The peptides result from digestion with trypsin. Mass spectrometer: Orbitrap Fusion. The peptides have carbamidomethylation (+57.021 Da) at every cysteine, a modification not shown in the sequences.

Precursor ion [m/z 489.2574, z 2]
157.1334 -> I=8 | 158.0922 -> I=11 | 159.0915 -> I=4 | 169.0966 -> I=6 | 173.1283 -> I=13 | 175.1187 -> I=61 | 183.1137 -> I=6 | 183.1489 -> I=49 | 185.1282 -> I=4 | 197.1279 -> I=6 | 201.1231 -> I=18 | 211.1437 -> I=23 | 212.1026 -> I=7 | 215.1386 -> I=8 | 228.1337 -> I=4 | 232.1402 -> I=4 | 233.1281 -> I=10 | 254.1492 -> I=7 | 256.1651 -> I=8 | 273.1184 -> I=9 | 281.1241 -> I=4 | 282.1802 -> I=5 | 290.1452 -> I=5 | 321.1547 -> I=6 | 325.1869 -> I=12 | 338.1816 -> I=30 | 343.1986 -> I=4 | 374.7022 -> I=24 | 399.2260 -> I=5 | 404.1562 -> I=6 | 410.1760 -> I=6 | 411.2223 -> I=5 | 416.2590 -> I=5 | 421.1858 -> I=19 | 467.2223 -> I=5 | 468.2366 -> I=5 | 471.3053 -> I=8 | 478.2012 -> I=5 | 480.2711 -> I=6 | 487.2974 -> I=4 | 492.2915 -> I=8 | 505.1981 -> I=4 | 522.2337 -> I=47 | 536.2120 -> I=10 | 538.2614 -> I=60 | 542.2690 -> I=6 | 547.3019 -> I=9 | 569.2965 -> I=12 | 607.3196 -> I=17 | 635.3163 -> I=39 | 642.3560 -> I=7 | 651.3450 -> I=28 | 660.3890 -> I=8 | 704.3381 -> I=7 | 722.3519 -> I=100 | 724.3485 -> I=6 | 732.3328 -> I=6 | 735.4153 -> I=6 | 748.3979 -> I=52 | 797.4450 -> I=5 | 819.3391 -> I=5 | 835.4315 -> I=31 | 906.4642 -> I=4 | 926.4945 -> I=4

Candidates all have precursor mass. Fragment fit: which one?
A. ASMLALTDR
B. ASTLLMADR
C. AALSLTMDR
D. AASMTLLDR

C, namely AALSLTMDR. Matched b and y ions by option: 3 for A, 3 for B, 10 for C and 6 for D.

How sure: firm, 99%
Fragment assignments:
158.0922 y1-NH3
175.1187 y1
256.1651 b3
273.1184 y2-NH3
290.1452 y2
325.1869 b4-H2O
343.1986 b4
404.1562 y3-NH3
421.1858 y3
522.2337 y4
635.3163 y5
704.3381 y6-H2O
722.3519 y6
835.4315 y7
906.4642 y8
Likely also present: GGLPIAEYR (2+), giving b3 228.1337, y2 338.1816, y3 467.2223, y4 538.2614, y5 651.3450, y6 748.3979